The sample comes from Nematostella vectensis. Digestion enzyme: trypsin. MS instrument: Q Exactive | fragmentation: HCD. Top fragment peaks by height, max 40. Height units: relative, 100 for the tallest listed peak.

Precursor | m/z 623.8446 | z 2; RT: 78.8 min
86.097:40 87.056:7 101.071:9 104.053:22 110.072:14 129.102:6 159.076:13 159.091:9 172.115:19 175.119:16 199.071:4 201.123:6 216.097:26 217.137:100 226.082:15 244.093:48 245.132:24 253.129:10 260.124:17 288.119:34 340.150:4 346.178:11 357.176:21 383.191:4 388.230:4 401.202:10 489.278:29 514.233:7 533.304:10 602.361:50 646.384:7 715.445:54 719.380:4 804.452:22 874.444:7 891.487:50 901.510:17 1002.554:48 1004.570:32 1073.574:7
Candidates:
1. MITE[Carbamidomethyl]IITNVR	probable, 90%
Precursor mass error: -0.4 ppm; Matched intensity: 62%
Peak assignments:
86.097 40 imm. L/I
87.056 7 imm. N
101.071 9 ?
104.053 22 imm. M
110.072 14 ?
129.102 6 ?
159.076 13 ?
159.091 9 ?
172.115 19 ?
175.119 16 y_1+
199.071 4 ?
201.123 6 ?
216.097 26 int(TN)
217.137 100 a_2+
226.082 15 ?
244.093 48 ?
245.132 24 b_2+
253.129 10 ?
260.124 17 int(TE[Carbamidomethyl]-CO)
288.119 34 int(TE[Carbamidomethyl])
340.150 4 ?
346.178 11 b_3+
357.176 21 ?
383.191 4 int(ITE[Carbamidomethyl]-H2O)
388.230 4 y_3+
401.202 10 int(ITE[Carbamidomethyl])
489.278 29 y_4+
514.233 7 b_4-H2O+
533.304 10 ?
602.361 50 y_5+
646.384 7 ?
715.445 54 y_6+
719.380 4 ?
804.452 22 ?
874.444 7 ?
891.487 50 ?
901.510 17 y_7+
1002.554 48 y_8+
1004.570 32 ?
1073.574 7 ?